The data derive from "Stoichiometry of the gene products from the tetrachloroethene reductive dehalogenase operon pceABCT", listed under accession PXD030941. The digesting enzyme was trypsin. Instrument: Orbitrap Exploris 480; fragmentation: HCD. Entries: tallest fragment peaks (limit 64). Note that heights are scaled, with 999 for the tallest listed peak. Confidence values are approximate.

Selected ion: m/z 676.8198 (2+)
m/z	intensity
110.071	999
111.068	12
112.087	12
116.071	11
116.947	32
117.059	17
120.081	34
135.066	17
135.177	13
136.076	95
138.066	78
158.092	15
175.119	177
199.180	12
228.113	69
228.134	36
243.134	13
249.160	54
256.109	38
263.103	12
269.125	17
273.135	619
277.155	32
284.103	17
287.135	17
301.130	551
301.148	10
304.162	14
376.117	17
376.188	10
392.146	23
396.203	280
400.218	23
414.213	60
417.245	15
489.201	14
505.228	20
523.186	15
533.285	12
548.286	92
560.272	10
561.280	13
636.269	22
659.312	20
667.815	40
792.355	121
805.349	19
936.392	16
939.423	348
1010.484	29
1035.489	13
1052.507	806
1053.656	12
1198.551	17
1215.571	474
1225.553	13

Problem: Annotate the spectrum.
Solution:
m/z 175.119: y1
m/z 304.162: y2
m/z 417.245: y3
m/z 548.286: y4
m/z 792.355: y6
m/z 939.423: y7
m/z 1052.507: y8
m/z 1215.571: y9
m/z 301.130: b2
m/z 414.213: b3
m/z 561.280: b4
m/z 805.349: b6
m/z 936.392: b7
m/z 158.092: y1-NH3
m/z 287.135: y2-NH3
m/z 400.218: y3-NH3
m/z 659.312: y5-H2O
m/z 1035.489: y8-NH3
m/z 1198.551: y9-NH3
m/z 396.203: b3-H2O
m/z 273.135: a2
m/z 533.285: a4
m/z 667.815: precursor-H2O^2
m/z 243.134: int LE
m/z 249.160: int YL-CO
m/z 263.103: int FD
m/z 277.155: int YL
m/z 376.117: int DEM
m/z 376.188: int LFD
m/z 392.146: int FDE
m/z 489.201: int DEML
m/z 505.228: int LFDE
m/z 523.186: int FDEM
m/z 110.071: immonium H
m/z 112.087: immonium R-NH3
m/z 120.081: immonium F
m/z 136.076: immonium Y

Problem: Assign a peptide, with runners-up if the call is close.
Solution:
* HYLFDEMLER (99%)

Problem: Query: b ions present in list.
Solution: b2, b3, b4, b6 and b7.

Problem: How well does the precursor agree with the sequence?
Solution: The calculated value is m/z 676.8188, and the resulting error is +1.5 ppm.

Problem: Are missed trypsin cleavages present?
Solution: No site was missed.

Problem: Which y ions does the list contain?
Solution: y1, y2, y3, y4, y6, y7, y8 and y9.